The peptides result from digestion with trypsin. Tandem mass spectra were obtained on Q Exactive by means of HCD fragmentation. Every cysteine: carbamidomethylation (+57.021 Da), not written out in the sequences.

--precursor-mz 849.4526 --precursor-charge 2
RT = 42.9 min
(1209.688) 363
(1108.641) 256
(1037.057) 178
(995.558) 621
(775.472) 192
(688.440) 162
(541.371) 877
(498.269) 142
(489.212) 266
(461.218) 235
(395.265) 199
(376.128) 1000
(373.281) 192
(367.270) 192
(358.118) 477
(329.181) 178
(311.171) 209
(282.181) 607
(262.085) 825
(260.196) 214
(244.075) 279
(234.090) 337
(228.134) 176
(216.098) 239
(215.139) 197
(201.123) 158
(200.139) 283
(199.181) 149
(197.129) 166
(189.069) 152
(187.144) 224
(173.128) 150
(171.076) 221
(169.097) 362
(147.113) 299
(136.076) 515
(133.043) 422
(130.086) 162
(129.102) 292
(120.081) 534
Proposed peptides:
1) CTNITLGYSFPALIK: 99%
Formula: C78H124N18O22S; Calculated monoisotopic mass: 1696.8858 Da; Mass error: +2.8 ppm; Explained intensity: 89%; Bonds covered: 11 of 14; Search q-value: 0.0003; Stretches of unproven order: C1-T2, G7-Y8, P11-A12
Ion assignments: 120.08 Imm-F, 129.10 y1-H2O+, 130.09 y1-NH3+, 133.04 a1+, 136.08 Imm-Y, 147.11 y1+, 169.10 PA internal, 187.14 IT-CO internal, 197.13 IT-H2O internal, 200.14 NI-CO internal, 215.14 IT internal, 216.10 TN internal, 228.13 NI internal, 234.09 a2+, 244.08 b2-H2O+, 260.20 y2+, 262.09 b2+, 282.18 PAL internal, 311.17 TNI-H2O internal, 329.18 TNI internal, 358.12 b3-H2O+, 373.28 y3+, 376.13 b3+, 395.27 PALI internal, 461.22 a4+, 489.21 b4+, 541.37 y5+, 688.44 y6+, 775.47 y7+, 995.56 y9+, 1108.64 y10+, 1209.69 y11+